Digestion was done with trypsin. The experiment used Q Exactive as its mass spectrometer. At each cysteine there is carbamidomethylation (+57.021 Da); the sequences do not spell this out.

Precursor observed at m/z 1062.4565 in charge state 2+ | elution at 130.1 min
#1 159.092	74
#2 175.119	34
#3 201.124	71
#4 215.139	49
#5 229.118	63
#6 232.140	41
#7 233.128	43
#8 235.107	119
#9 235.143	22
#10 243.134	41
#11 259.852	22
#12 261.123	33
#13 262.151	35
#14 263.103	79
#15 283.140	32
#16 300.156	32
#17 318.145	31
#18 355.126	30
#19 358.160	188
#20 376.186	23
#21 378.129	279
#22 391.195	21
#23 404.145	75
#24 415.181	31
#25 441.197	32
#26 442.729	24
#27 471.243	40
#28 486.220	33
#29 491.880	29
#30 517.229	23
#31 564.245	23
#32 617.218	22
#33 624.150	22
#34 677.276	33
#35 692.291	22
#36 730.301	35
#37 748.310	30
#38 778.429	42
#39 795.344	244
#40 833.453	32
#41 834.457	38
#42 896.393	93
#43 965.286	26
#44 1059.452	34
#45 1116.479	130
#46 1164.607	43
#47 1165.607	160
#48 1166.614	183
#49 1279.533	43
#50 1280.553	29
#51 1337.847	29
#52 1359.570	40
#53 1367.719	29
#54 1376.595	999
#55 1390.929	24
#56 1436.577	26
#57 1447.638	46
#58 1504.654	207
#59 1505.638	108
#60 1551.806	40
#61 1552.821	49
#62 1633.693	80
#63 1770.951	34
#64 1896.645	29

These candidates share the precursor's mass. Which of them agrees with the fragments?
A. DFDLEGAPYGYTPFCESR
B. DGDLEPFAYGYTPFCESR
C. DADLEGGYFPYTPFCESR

A (DFDLEGAPYGYTPFCESR).

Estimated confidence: 99%
Explained peaks:
175.119,y1 +R
262.151,y2 +S
391.195,y3 +E
795.344,y6 +PFC
896.393,y7 +T
1059.452,y8 +Y
1116.479,y9 +G
1279.533,y10 +Y
1376.595,y11 +P
1447.638,y12 +A
1504.654,y13 +G
1633.693,y14 +E
263.103,b2 +DF
378.129,b3 +D
677.276,b6 +LEG
748.310,b7 +A
1359.570,y11-NH3
730.301,b7-H2O
235.107,a2
201.124,int. DL-CO
215.139,int. LE-CO
229.118,int. DL
233.128,int. PY-CO
243.134,int. LE
261.123,int. PY
300.156,int. LEG
318.145,int. PYG
358.160,int. DLE
376.186,int. FDL
415.181,int. DLEG